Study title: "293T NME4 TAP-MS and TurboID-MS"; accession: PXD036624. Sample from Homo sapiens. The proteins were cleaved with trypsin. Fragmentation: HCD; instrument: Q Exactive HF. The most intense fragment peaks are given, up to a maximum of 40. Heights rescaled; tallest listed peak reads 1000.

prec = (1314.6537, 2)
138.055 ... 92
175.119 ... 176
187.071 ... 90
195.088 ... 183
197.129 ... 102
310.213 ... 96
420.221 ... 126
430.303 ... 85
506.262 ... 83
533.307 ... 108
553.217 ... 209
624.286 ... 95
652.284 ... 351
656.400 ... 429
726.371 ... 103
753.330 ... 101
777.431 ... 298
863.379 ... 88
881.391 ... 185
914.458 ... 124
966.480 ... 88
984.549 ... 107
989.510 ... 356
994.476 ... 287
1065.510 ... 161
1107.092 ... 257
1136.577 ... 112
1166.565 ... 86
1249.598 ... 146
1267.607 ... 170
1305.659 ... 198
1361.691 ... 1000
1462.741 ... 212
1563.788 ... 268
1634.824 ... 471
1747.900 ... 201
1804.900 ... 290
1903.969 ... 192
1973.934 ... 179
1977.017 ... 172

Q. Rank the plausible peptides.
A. GHN(deam)GWVTQIATTPQFPDMILSASR
P(correct): 0.95

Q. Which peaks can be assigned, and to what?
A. 175.119 -> y1; 195.088 -> b2; 420.221 -> y4; 533.307 -> y5; 553.217 -> b5; 624.286 -> a6; 652.284 -> b6; 753.330 -> b7; 777.431 -> y7; 863.379 -> b8-H2O; 881.391 -> b8; 966.480 -> a9; 989.510 -> y9; 994.476 -> b9; 1065.510 -> b10; 1136.577 -> y10; 1166.565 -> b11; 1249.598 -> b12-H2O; 1267.607 -> b12; 1361.691 -> y12; 1462.741 -> y13; 1563.788 -> y14; 1634.824 -> y15; 1747.900 -> y16; 1977.017 -> y18

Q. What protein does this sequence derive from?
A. Small ribosomal subunit protein RACK1 (RACK1, P63244), residues 13 to 36.